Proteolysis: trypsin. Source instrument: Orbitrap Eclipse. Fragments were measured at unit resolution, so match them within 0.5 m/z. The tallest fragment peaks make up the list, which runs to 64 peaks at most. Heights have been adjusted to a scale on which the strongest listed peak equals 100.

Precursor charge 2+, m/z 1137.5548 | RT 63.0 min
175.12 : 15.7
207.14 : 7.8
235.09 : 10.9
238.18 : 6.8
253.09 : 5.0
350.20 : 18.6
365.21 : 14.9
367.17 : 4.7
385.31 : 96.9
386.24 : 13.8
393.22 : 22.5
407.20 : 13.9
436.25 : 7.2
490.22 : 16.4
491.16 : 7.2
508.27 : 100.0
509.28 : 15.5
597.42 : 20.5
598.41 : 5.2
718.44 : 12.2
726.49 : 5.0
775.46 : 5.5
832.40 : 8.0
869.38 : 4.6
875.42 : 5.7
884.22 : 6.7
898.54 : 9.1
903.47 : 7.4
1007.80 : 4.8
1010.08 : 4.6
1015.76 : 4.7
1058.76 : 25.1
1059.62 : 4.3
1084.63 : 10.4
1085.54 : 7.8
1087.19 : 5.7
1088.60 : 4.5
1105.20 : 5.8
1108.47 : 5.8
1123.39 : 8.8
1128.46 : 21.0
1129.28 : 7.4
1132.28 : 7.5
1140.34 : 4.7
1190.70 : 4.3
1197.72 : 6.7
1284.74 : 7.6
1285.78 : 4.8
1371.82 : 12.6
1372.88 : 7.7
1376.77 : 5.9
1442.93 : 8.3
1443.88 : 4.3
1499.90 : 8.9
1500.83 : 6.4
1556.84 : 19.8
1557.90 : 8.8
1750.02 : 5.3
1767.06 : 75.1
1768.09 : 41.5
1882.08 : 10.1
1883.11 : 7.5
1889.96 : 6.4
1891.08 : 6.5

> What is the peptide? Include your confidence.
TGPHDPLGGASSLGEATEPDPLR
Confidence in the match: 99%

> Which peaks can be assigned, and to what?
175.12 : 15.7 [y1]
207.14 : 7.8 [n/a]
235.09 : 10.9 [n/a]
238.18 : 6.8 [b3-H2O]
253.09 : 5.0 [n/a]
350.20 : 18.6 [n/a]
365.21 : 14.9 [a4]
367.17 : 4.7 [n/a]
385.31 : 96.9 [y3]
386.24 : 13.8 [y3 isotope]
393.22 : 22.5 [b4]
407.20 : 13.9 [n/a]
436.25 : 7.2 [n/a]
490.22 : 16.4 [b5-H2O]
491.16 : 7.2 [b5-H2O isotope]
508.27 : 100.0 [b5]
509.28 : 15.5 [b5 isotope]
597.42 : 20.5 [y5]
598.41 : 5.2 [y5 isotope]
718.44 : 12.2 [b7]
726.49 : 5.0 [y6]
775.46 : 5.5 [b8]
832.40 : 8.0 [b9]
869.38 : 4.6 [n/a]
875.42 : 5.7 [a10]
884.22 : 6.7 [y18++]
898.54 : 9.1 [y8]
903.47 : 7.4 [b10]
1007.80 : 4.8 [n/a]
1010.08 : 4.6 [y20++]
1015.76 : 4.7 [n/a]
1058.76 : 25.1 [y21++]
1059.62 : 4.3 [n/a]
1084.63 : 10.4 [y10]
1085.54 : 7.8 [y10 isotope]
1087.19 : 5.7 [y22++]
1088.60 : 4.5 [n/a]
1105.20 : 5.8 [n/a]
1108.47 : 5.8 [n/a]
1123.39 : 8.8 [n/a]
1128.46 : 21.0 [precursor-H2O++]
1129.28 : 7.4 [n/a]
1132.28 : 7.5 [n/a]
1140.34 : 4.7 [n/a]
1190.70 : 4.3 [b13]
1197.72 : 6.7 [y11]
1284.74 : 7.6 [y12]
1285.78 : 4.8 [y12 isotope]
1371.82 : 12.6 [y13]
1372.88 : 7.7 [y13 isotope]
1376.77 : 5.9 [b15]
1442.93 : 8.3 [y14]
1443.88 : 4.3 [y14 isotope]
1499.90 : 8.9 [y15]
1500.83 : 6.4 [y15 isotope]
1556.84 : 19.8 [y16]
1557.90 : 8.8 [y16 isotope]
1750.02 : 5.3 [y18-NH3]
1767.06 : 75.1 [y18]
1768.09 : 41.5 [y18 isotope]
1882.08 : 10.1 [y19]
1883.11 : 7.5 [y19 isotope]
1889.96 : 6.4 [b20]
1891.08 : 6.5 [b20 isotope]

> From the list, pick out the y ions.
y1, y3, y5, y6, y8, y10, y11, y12, y13, y14, y15, y16, y18, y19, y20, y21 and y22.

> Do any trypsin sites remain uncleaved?
No, none.

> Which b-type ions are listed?
b4, b5, b7, b8, b9, b10, b13, b15 and b20.

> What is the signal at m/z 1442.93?
It is y14 at m/z 1442.93: the last 14 residues (ASSLGEATEPDPLR), charge 1+.